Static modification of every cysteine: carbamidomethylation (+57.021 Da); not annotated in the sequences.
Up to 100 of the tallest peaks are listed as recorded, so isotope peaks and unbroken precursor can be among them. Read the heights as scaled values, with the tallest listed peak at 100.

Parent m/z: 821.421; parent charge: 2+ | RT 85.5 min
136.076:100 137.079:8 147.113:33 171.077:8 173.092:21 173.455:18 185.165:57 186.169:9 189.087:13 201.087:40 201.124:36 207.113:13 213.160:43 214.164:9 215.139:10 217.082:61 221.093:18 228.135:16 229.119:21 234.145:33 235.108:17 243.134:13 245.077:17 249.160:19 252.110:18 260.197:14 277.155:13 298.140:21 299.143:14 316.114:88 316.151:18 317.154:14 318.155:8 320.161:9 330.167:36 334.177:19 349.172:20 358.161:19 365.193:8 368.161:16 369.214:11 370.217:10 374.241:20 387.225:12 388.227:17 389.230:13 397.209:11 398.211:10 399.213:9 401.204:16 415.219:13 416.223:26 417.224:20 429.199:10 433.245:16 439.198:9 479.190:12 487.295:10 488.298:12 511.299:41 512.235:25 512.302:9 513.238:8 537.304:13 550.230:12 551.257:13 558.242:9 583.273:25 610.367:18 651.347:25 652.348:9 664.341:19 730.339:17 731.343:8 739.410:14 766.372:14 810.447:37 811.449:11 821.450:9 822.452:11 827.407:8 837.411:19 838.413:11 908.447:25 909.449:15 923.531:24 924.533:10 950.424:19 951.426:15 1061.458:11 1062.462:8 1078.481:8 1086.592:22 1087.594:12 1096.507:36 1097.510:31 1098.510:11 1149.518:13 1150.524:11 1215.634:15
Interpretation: IVYGIGMAADNGGYIK, confident, 99%
PTMs: none
Molecular formula: C74H116N18O22S
Explained intensity: 29%
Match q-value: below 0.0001
Protein: Outer membrane autotransporter barrel domain protein (HMPREF0397_0489, D5RBA4)
Organism: Fusobacterium nucleatum
Neutral mass: 1640.827 Da
Annotated peaks: 136.076 [imm. Y], 137.079 [imm. Y 13C], 147.113 [y1], 185.165 [a2], 186.169 [a2 13C], 213.160 [b2], 214.164 [b2 13C], 228.135 [internal GIG], 260.197 [y2], 320.161 [internal VYG], 334.177 [internal YGI], 433.245 [b4], 537.304 [y5], 651.347 [y6], 652.348 [y6 13C], 766.372 [y7], 837.411 [y8], 838.413 [y8 13C], 908.447 [y9], 909.449 [y9 13C], 1096.507 [y11], 1097.510 [y11 13C], 1098.510 [y11 13C2]
Probably co-isolated: AEDLEYLAEVHNIK [z=2] - 201.087 [b2], 316.114 [b3], 374.241 [y3], 429.199 [b4], 511.299 [y4], 558.242 [b5], 610.367 [y5], 739.410 [y6], 810.447 [y7], 923.531 [y8], 1086.592 [y9], 1215.634 [y10]

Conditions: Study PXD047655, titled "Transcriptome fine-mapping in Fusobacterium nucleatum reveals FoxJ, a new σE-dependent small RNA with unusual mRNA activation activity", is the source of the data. The sample was taken from Fusobacterium nucleatum subsp. nucleatum ATCC 23726. Experimental condition: strain: ATCC 23726; material: cells; genome: NZ_CP028109.1. Digestion was done with trypsin. The measurements used Orbitrap Fusion as the mass spectrometer and HCD for fragmentation.